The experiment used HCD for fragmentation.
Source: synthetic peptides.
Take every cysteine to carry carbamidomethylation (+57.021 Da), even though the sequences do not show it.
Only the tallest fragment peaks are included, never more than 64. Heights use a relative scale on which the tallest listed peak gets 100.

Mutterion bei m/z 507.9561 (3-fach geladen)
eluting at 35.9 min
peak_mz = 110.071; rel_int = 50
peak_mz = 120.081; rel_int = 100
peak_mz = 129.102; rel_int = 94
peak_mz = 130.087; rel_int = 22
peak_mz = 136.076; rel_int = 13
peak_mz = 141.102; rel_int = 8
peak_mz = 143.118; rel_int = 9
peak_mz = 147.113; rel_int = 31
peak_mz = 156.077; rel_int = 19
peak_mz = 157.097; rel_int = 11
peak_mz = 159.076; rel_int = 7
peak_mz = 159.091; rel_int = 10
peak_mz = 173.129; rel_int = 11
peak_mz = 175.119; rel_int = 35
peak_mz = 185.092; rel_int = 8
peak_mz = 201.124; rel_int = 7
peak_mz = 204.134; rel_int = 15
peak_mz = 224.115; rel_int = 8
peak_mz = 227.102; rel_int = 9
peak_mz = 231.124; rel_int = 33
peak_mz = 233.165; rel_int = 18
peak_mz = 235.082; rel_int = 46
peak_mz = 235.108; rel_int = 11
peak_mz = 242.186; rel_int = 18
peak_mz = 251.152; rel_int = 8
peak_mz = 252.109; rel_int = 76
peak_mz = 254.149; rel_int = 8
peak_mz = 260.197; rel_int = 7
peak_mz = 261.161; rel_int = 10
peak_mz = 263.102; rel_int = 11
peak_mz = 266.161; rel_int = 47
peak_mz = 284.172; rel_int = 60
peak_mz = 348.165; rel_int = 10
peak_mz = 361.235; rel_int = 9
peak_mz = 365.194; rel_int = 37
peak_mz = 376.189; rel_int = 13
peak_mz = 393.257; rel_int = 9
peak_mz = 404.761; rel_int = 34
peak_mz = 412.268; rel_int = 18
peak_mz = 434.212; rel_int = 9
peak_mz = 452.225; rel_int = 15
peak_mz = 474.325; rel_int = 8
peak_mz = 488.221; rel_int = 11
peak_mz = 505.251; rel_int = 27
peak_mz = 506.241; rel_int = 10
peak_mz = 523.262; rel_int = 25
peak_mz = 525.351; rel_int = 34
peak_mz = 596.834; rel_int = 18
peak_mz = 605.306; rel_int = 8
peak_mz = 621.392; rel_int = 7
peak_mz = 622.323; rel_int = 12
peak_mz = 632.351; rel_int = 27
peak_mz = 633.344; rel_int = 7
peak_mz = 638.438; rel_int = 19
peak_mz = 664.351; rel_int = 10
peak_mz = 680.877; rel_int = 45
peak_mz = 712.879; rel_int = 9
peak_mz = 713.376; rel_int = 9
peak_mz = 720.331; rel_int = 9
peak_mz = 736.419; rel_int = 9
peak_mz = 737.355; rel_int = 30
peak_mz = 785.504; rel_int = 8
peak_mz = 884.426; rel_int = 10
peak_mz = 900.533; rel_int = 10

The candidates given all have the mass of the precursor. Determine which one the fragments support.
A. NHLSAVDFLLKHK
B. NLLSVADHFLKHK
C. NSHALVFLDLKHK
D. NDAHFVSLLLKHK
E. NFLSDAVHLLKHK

The answer is A, NHLSAVDFLLKHK. Count the b and y ions that match: 14 for A, 5 for B, 7 for C, 6 for D and 6 for E.

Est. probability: 99%
Peak annotations: 147.11 y1 | 284.17 y2 | 412.27 y3 | 525.35 y4 | 638.44 y5 | 785.50 y6 | 393.26 y6 2+ | 900.53 y7 | 252.11 b2 | 365.19 b3 | 452.23 b4 | 523.26 b5 | 737.36 b7 | 884.43 b8 | 129.10 y1-H2O | 130.09 y1-NH3 | 266.16 y2-H2O | 235.08 b2-NH3 | 348.17 b3-NH3 | 434.21 b4-H2O | 505.25 b5-H2O | 506.24 b5-NH3 | 605.31 b6-NH3 | 720.33 b7-NH3 | 224.12 a2 | 159.08 int SA | 173.13 int LS-CO | 201.12 int LS | 233.17 int FL-CO | 235.11 int DF-CO | 242.19 int LK | 251.15 int HL | 261.16 int FL | 263.10 int DF | 376.19 int DFL | 110.07 imm. H | 120.08 imm. F